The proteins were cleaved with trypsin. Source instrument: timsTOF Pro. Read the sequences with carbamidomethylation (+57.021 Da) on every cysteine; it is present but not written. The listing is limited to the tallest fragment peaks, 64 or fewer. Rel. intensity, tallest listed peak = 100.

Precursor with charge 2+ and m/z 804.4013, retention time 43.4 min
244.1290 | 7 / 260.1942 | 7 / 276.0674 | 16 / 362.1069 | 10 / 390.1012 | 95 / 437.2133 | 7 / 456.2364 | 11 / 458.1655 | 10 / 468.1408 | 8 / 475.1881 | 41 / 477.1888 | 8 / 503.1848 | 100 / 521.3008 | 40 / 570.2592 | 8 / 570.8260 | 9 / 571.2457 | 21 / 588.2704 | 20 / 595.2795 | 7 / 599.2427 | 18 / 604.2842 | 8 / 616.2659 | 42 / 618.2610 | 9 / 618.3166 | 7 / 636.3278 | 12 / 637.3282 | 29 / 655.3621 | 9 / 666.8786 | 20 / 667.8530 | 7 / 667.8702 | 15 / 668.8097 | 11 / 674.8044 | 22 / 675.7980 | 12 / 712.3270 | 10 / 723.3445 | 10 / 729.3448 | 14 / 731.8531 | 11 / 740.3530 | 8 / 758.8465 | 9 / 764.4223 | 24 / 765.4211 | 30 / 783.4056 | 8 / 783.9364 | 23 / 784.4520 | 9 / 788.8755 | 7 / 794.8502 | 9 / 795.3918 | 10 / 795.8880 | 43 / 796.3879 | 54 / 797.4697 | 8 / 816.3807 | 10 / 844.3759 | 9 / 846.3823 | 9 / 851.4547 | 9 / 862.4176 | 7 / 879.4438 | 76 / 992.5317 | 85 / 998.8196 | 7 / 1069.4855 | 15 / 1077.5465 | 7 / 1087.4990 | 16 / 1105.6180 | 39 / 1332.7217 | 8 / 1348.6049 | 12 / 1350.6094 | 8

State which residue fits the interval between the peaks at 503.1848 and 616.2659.
With a residue mass of 113.0841, leucine or isoleucine (L/I) matches the gap of 113.0811.

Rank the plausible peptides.
CDNLLLDKDFNIK
ID confidence: 99%

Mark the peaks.
260.1942	y2
362.1069	a3
390.1012	b3
456.2364	int. DNLL
475.1881	a4
503.1848	b4
521.3008	y4
588.2704	a5
599.2427	b5-NH3
616.2659	b5
618.3166	y5-H2O
636.3278	y5
666.8786	y11++
674.8044	b11++
712.3270	b6-NH3
729.3448	b6
764.4223	y6
795.3918	parent-H2O++
795.8880	parent-NH3++
796.3879	parent-NH3++ iso1
816.3807	a7
844.3759	b7
862.4176	y7-NH3
879.4438	y7
992.5317	y8
1069.4855	b9-H2O
1087.4990	b9
1105.6180	y9
1332.7217	y11
1348.6049	b11

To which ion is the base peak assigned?
The peak at m/z 503.1848 is assigned to b4, which represents the first 4 residues (CDNL), charge 1+.

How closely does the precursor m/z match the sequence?
A theoretical m/z of 804.4085 puts the error at -9.0 ppm.

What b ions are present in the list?
b3, b4, b5, b6, b7, b9 and b11.

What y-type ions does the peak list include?
y2, y4, y5, y6, y7, y8, y9 and y11.